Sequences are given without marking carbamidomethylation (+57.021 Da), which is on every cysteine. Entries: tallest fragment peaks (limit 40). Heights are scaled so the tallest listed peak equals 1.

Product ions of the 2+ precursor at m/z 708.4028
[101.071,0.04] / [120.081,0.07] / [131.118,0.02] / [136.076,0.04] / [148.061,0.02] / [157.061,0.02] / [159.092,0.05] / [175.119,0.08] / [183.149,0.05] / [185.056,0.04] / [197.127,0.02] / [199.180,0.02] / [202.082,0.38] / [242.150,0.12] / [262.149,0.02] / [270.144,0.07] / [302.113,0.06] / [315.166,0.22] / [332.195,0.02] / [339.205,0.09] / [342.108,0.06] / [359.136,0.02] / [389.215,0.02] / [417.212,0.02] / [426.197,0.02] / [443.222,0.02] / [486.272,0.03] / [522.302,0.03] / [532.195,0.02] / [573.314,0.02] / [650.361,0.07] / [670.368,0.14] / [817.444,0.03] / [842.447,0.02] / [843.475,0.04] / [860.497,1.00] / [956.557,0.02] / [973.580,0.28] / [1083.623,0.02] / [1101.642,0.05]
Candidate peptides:
* SNLQLPLQFLSR [99%]
Mods: none | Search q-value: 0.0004 | From protein: NPC intracellular cholesterol transporter 1 (Npc1, O35604) | Protein positions: 85-96 | Protein's organism: Mus musculus
Annotation: 175.12 is y1 | 262.15 is y2 | 522.30 is y4 | 650.36 is y5 | 860.50 is y7 | 973.58 is y8 | 1101.64 is y9 | 202.08 is b2 | 315.17 is b3 | 443.22 is b4 | 843.48 is y7-NH3 | 956.56 is y8-NH3 | 1083.62 is y9-H2O | 185.06 is b2-NH3 | 426.20 is b4-NH3 | 242.15 is LQ internal | 389.22 is LQF internal | 486.27 is PLQF internal | 101.07 is Q immonium | 120.08 is F immonium

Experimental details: This one is from Mus musculus. The proteins were cleaved with trypsin. The instrument in this experiment was Q Exactive HF.